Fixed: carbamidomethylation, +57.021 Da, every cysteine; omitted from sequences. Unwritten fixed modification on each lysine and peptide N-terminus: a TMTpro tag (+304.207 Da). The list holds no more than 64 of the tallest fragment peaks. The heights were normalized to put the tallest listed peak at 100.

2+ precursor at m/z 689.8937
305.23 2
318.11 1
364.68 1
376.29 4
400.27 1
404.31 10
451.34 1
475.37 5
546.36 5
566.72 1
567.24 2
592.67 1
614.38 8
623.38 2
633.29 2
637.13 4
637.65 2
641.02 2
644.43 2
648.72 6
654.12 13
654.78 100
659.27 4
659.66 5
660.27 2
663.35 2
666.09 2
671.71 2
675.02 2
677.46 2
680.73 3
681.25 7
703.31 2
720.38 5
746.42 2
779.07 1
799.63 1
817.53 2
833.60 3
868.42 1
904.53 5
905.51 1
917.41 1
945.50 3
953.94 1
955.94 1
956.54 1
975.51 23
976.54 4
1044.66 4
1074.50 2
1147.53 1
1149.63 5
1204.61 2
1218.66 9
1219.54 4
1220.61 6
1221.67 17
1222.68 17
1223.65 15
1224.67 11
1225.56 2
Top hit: VAAISAQVCR
Reliability: 99%
Runners-up: none in contention
PTMs: only the fixed ones; Calculated monoisotopic mass: 1377.7723 Da; Mass error: +0.4 ppm; Intensity explained: 21%; Backbone bonds with an ion: 6 of 9; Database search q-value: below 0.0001; From protein: non-specific serine/threonine protein kinase (KY5_8007c, A0A291QNH2); Residues: 114-123; Taxon: Streptomyces formicae; Precursor neutral mass: 1377.773 Da; Order taken from the database: S5-Q7, C9-R10
Ion assignments:
- y6+, 720.38
- y7+, 833.60
- y8+, 904.53
- y9+, 975.51
- b1+, 404.31
- b2+, 475.37
- b3+, 546.36
- b4+, 659.66
- b7+, 945.50
- b8+, 1044.66
- a1+, 376.29
- y8+ isotope, 905.51
- y9+ isotope, 976.54

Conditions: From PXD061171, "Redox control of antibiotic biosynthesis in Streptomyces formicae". The sample analysed here came from Streptomyces formicae. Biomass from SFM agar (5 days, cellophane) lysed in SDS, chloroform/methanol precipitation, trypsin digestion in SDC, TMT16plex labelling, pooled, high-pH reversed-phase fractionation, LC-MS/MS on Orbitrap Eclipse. Conditions of this sample: material: whole-cell biomass; medium: SFM agar; time: 5 days growth. Enzyme: trypsin. Acquired on Orbitrap Eclipse with CID. MS2 resolution: low (0.5 m/z tolerance).